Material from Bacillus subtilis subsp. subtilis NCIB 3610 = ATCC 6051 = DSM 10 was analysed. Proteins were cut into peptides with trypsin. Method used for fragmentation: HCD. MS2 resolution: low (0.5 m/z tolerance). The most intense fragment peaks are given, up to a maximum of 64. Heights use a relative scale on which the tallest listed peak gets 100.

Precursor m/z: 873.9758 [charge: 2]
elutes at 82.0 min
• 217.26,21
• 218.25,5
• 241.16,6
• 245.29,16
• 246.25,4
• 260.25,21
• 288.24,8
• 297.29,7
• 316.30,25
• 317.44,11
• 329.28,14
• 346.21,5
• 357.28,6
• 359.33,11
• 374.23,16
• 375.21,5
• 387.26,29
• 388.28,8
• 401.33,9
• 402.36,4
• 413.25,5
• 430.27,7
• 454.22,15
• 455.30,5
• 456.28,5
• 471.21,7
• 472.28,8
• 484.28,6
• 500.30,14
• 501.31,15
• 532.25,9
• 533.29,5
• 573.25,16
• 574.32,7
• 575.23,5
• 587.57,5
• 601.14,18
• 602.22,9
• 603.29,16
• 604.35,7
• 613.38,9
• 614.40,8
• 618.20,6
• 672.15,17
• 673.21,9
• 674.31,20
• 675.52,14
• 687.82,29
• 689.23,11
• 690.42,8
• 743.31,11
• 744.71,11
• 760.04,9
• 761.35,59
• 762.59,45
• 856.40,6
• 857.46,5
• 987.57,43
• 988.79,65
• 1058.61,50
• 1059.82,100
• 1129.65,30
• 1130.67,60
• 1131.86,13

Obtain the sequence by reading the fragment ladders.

The precursor, m/z 873.9758 with charge state 2+, has neutral mass 1745.937 Da.

y ladder, read from the C-terminal end, beginning with water plus a proton (19.018):
y2 288.24: +269.22 = possibly L/I + R
y3 401.33: +113.09 = L/I
y4 532.25: +130.92 = M
y5 603.29: +71.04 = A
y6 674.31: +71.02 = A
y7 761.35: +87.04 = S
y9 987.57: +226.22 = possibly E + P, or L/I + L/I
y10 1058.61: +71.04 = A
y11 1129.65: +71.04 = A
MH+ - last y ion: 617.29 = a gap (residues unknown)

b series, N-terminal end first, starting from the mass of a proton (1.007):
b 374.23: +373.22 = a gap (residues unknown)
b 471.21: +96.98 = P
b 618.20: +146.99 = F
b 689.23: +71.03 = A

Putting the steps together: {373.22}PFAA{226.22}SAAML{269.22}. This is not a full sequence. L = Leu or Ile.

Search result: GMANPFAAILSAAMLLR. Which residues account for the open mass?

373.22 Da is GMAN, whose residues add up to 373.142.
226.22 Da is IL, whose residues add up to 226.168.
269.22 Da is LR, whose residues add up to 269.185.
Total: 1745.932 Da calculated, 1745.937 Da from the precursor.

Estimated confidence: 99%
Peak annotations:
| m/z | ion |
|---|---|
| 288.24 | y2 |
| 401.33 | y3 |
| 532.25 | y4 |
| 603.29 | y5 |
| 674.31 | y6 |
| 761.35 | y7 |
| 987.57 | y9 |
| 1058.61 | y10 |
| 1129.65 | y11 |
| 374.23 | b4 |
| 471.21 | b5 |
| 618.20 | b6 |
| 689.23 | b7 |
| 454.22 | b5-NH3 |
| 601.14 | b6-NH3 |
| 672.15 | b7-NH3 |
| 743.31 | b8-NH3 |
| 346.21 | a4 |
| 375.21 | b4 13C |
| 455.30 | b5-NH3 13C |
| 602.22 | b6-NH3 13C |
| 604.35 | y5 13C |
| 673.21 | b7-NH3 13C |